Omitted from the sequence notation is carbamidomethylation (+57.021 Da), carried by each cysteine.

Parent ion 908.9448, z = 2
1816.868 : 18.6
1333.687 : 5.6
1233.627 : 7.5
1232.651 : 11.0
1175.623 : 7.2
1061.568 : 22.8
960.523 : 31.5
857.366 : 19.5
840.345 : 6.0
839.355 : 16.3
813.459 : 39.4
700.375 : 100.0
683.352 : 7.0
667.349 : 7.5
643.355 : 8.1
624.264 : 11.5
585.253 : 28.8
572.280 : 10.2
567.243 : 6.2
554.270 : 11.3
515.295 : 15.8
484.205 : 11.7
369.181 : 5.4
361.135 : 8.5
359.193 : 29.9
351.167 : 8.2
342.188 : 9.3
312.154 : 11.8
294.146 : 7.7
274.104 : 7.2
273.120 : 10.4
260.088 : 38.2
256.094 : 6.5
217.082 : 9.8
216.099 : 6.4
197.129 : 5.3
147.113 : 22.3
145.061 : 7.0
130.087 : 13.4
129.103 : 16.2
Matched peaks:
147.113: y1 +K
359.193: y3 +PD
515.295: y4 +R
643.355: y5 +Q
700.375: y6 +G
813.459: y7 +I
960.523: y8 +F
1061.568: y9 +T
1175.623: y10 +N
1232.651: y11 +G
1333.687: y12 +T
667.349: y12++
312.154: b3 +[-17.0265]-QLS
369.181: b4 +G
484.205: b5 +D
585.253: b6 +T
857.366: b9 +GNT
129.103: y1-H2O
130.087: y1-NH3
683.352: y6-NH3
294.146: b3-H2O
351.167: b4-H2O
567.243: b6-H2O
624.264: b7-H2O
839.355: b9-H2O
840.345: b9-NH3
197.129: a2
145.061: internal SG
216.099: internal NT
217.082: internal DT
256.094: internal GDT-H2O
260.088: internal SGD
273.120: internal TGN
274.104: internal GDT
342.188: internal GQR
361.135: internal SGDT
Proposed peptide: [-17.0265]-QLSGDTGNTFIGQRPDK
Est. probability: 99%
PTMs: cyclisation to pyroglutamate on the N-terminus
Monoisotopic mass: 1815.8751 Da
Mass error: -0.1 ppm
Intensity explained: 92%
From protein: Peptide hydrolase (SMACR_04453, A0A8S9A121)
Residues: 358-374
Taxon: Sordaria macrospora
Order taken from the database: Q1-S3, P15-D16

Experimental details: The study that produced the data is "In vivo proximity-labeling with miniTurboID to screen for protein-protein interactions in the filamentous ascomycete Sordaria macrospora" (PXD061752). The sample was prepared from Sordaria macrospora. Proximity labeling (BioID) with a smaller miniTurboID biotin ligase was tested in the filamentous fungus Sordaria macrospora, using the STRIPAK interactor SCI1 as bait. Strains expressing SCI1-TurboID, SCI1-miniTurboID (complementing a sci1 deletion) or free TurboID (control) were grown in three biological replicates, and biotinylated proteins were enriched and identified by label-free LC-MS. Conditions of this sample: material: mycelium, biotin affinity-enriched proteins; medium: Biomalt maize medium. The sample was digested using trypsin. Source instrument: Q Exactive HF. These are deconvoluted peaks, so an ion of higher charge, the precursor included, can appear at its 1+ m/z.